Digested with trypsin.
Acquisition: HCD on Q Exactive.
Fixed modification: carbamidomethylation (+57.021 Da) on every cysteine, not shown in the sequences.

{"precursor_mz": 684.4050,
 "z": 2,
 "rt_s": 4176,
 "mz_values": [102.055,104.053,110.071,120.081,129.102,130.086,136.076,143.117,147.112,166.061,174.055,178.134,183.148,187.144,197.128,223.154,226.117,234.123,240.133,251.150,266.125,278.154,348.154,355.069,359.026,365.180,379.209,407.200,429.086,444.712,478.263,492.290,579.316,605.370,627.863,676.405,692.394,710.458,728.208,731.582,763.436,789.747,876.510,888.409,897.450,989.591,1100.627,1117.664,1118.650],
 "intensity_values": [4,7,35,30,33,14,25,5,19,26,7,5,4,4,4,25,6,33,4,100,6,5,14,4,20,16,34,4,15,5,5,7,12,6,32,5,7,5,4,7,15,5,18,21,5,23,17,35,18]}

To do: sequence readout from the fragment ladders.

Neutral mass 1366.795 Da (precursor m/z 684.4050, 2+).

y ladder (C-terminus first), start = water + proton (19.018):
y1 147.112: +128.094 = K
y 365.180: +218.068 = a mass that would fit A + M(+15.99), or M + S
y 478.263: +113.083 = L/I
y 579.316: +101.053 = T
y 692.394: +113.078 = L/I
y 763.436: +71.042 = A
y 876.510: +113.074 = L/I
y 989.591: +113.081 = L/I
y 1117.664: +128.073 = Q
Beyond the last y ion, up to the whole peptide (MH+): 250.14 = a mass that would fit H + L/I

b series (read from the N-terminus; start 1.007, a proton):
b2 251.150: +250.143 = a mass that would fit H + L/I
b3 379.209: +128.059 = Q
b4 492.290: +113.081 = L/I
b5 605.370: +113.080 = L/I
b6 676.405: +71.035 = A

From these steps alone: <250.143>QLLALTL<218.068>K. Leu and Ile weigh the same, so both are written L.

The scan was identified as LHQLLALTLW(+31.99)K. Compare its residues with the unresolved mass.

250.143 Da is LH, whose residues add up to 250.143.
218.068 Da is W(+31.99), whose residues add up to 218.069.
Its calculated mass is 1366.797 Da, and the precursor gives 1366.795.

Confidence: high
Fragment matches:
- 147.112: y1 +K
- 365.180: y2 +W(+31.99)
- 478.263: y3 +L
- 579.316: y4 +T
- 692.394: y5 +L
- 763.436: y6 +A
- 876.510: y7 +L
- 989.591: y8 +L
- 1117.664: y9 +Q
- 627.863: y10(2+) +H
- 251.150: b2 +LH
- 379.209: b3 +Q
- 492.290: b4 +L
- 605.370: b5 +L
- 676.405: b6 +A
- 129.102: y1-H2O
- 130.086: y1-NH3
- 348.154: y2-NH3
- 1100.627: y9-NH3
- 223.154: a2
- 266.125: int HQ
- 110.071: imm(H)